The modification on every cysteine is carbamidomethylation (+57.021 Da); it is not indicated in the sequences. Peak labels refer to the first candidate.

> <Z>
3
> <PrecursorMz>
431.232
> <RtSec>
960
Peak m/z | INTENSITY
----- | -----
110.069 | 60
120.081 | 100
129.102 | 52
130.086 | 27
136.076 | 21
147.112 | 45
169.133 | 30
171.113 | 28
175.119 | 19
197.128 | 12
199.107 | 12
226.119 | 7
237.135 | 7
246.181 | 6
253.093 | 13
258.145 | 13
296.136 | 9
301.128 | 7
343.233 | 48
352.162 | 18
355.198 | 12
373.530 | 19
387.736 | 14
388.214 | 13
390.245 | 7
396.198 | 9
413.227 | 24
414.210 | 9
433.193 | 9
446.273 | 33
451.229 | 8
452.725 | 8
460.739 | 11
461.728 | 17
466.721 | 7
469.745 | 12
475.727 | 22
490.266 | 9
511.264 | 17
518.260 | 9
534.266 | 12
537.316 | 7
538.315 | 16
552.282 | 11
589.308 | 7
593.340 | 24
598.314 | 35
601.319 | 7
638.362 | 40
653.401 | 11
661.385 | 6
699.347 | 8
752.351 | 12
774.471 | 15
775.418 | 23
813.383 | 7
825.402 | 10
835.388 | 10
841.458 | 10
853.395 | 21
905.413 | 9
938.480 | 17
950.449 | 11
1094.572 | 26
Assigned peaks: y1+ +K = 147.112 | y4+ +GNK = 446.273 | y5+ +F = 593.340 | y7+ +TF = 841.458 | b3+ +VDH = 352.162 | b4+ +V = 451.229 | b4++ = 226.119 | b5+ +T = 552.282 | b6+ +F = 699.347 | y1-H2O+ = 129.102 | y1-NH3+ = 130.086 | b5-H2O+ = 534.266 | immonium F = 120.081
Top candidate: VDHVTFFGNKK, almost certain, 99%
Mods: none
Matched intensity: 31%
Source protein: glucan endo-1,3-beta-D-glucosidase (SMACR_03868, A0A8S8ZQ42)
Residues: 835-845
Organism: Sordaria macrospora
Neutral mass: 1290.674 Da
Order not shown by the fragments: V1-H3, G8-K10

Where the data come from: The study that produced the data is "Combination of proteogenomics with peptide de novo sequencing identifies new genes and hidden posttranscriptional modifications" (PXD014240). Species: Sordaria macrospora. Peptides were produced with trypsin as the protease.